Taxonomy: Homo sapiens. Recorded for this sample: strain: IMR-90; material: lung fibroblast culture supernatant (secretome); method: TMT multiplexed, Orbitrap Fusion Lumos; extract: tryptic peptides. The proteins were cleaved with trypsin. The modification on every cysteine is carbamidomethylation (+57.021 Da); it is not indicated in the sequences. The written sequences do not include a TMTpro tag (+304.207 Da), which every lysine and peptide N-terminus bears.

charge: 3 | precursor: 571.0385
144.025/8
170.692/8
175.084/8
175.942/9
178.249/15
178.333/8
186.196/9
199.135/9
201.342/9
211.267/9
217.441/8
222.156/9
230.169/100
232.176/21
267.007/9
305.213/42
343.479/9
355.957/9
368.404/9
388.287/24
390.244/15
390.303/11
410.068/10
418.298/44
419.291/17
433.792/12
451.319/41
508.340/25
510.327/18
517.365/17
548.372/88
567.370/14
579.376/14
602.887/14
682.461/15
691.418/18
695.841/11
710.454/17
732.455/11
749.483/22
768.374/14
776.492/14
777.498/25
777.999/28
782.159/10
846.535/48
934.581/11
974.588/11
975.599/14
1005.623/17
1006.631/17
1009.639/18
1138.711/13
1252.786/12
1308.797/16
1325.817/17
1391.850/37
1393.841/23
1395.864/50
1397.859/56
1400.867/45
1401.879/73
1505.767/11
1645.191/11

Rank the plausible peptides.
KGAPGLAGK
Posterior probability: 99%
Runners-up: none close

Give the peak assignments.
451.319 y1; 508.340 y2; 579.376 y3; 749.483 y5; 846.535 y6; 974.588 y8; 510.327 b5^2; 732.455 y5-NH3; 305.213 cleaved tag; 975.599 y8 iso1

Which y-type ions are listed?
y1, y2, y3, y5, y6 and y8.